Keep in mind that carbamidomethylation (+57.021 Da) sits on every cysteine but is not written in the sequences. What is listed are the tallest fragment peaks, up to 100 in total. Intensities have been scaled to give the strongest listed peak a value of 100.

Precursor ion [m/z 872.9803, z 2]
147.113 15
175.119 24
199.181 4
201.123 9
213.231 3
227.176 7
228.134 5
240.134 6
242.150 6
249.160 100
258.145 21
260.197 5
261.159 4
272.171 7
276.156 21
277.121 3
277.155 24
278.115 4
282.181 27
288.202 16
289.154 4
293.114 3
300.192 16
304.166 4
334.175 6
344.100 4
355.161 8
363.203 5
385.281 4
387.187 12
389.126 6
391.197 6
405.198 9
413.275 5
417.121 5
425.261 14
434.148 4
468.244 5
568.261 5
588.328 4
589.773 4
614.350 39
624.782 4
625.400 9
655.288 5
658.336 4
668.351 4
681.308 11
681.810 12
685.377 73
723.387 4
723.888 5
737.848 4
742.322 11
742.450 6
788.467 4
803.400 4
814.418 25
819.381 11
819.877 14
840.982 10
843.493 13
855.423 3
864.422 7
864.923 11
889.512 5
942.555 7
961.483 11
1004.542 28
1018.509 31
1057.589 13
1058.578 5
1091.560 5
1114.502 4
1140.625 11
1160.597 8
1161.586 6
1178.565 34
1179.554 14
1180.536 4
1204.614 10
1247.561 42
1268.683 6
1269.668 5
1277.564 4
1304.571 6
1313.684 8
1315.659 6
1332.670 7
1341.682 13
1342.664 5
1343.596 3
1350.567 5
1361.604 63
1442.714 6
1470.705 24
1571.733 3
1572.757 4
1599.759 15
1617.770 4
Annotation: 147.113 y1+ +K; 260.197 y2+ +I; 614.350 y5+ +PEQ; 742.450 y6+ +K; 843.493 y7+ +T; 942.555 y8+ +V; 1057.589 y9+ +D; 1204.614 y10+ +M(ox); 723.387 y12++ +LQ; 201.123 b2+ +LS; 300.192 b3+ +V; 413.275 b4+ +L; 803.400 b7+ +QM(ox)D; 1140.625 y10-CH4SO+; 1268.683 y11-CH4SO+; 1315.659 y11-NH3+; 658.336 y11-NH3++; 282.181 b3-H2O+; 385.281 a4+; 840.982 precursor-CH4SO++; 723.888 y12++ 13C
Plausible peptides:
1) LSVLQM(ox)DVTKPEQIK, probability 99%
Modifications: oxidation on M6
Molecular formula: C76H133N19O25S
Calculated mass: 1743.9441 Da
Share of listed intensity explained: 19%
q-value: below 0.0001
Organism: Rattus norvegicus

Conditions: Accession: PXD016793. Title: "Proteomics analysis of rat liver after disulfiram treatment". The sample originates from Rattus norvegicus. Conditions of this sample: strain: Sprague-Dawley; material: liver; treatment: disulfiram; dose: 100 mg/kg body weight; medium: standard diet; time: 12 weeks. Protease for the digest: trypsin. The measurements used Q Exactive as the mass spectrometer and HCD for fragmentation.